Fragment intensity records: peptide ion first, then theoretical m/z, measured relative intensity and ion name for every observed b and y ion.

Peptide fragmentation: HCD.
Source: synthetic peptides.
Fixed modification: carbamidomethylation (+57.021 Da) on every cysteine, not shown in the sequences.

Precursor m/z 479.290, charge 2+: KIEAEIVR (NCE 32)
175.119   10 "y1"; 242.186   4 "b2";
274.187   2 "y2"; 371.229   2 "b3";
387.271   7 "y3"; 516.314   6 "y4";
587.351   26 "y5"; 684.393   1 "b6";
716.394   100 "y6"; 829.478   57 "y7"

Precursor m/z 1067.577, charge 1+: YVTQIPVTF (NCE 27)
166.086   1 "y1"; 263.139   28 "b2";
267.134   26 "y2"; 364.187   9 "b3";
366.202   2 "y3"; 463.255   100 "y4";
492.245   76 "b4"; 576.339   13 "y5";
605.329   66 "b5"; 702.382   4 "b6";
801.451   4 "b7"; 902.498   4 "b8"

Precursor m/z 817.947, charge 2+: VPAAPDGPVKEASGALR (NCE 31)
175.119   18 "y1"; 197.128   26 "b2";
268.166   35 "b3"; 339.203   37 "b4";
503.294   5 "y5"; 542.809   36 "y11++";
551.282   10 "b6"; 574.331   19 "y6";
600.323   10 "y12++"; 608.304   3 "b7";
648.849   100 "y13++"; 684.367   38 "y14++";
703.373   23 "y7"; 705.357   5 "b8";
719.886   11 "y15++"; 768.412   63 "y16++";
804.425   3 "b9"; 831.468   18 "y8";
930.537   4 "y9"; 1027.589   17 "y10";
1084.611   61 "y11"; 1199.638   10 "y12";
1296.691   88 "y13"; 1367.728   8 "y14";
1438.765   17 "y15"; 1460.774   2 "b16";
1535.818   3 "y16"

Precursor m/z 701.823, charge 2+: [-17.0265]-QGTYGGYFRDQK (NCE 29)
147.113   23 "y1"; 169.061   1 "b2";
270.108   8 "b3"; 275.171   66 "y2";
390.198   9 "y3"; 428.719   3 "y6++";
433.172   18 "b4"; 457.230   10 "y7++";
485.741   40 "y8++"; 490.193   24 "b5";
546.299   19 "y4"; 547.215   30 "b6";
567.272   35 "y9++"; 617.796   8 "y10++";
646.307   2 "y11++"; 693.368   40 "y5";
710.278   5 "b7"; 856.431   18 "y6";
913.453   40 "y7"; 970.474   75 "y8";
1013.448   8 "b9"; 1128.474   100 "b10";
1133.537   7 "y9"; 1256.533   18 "b11"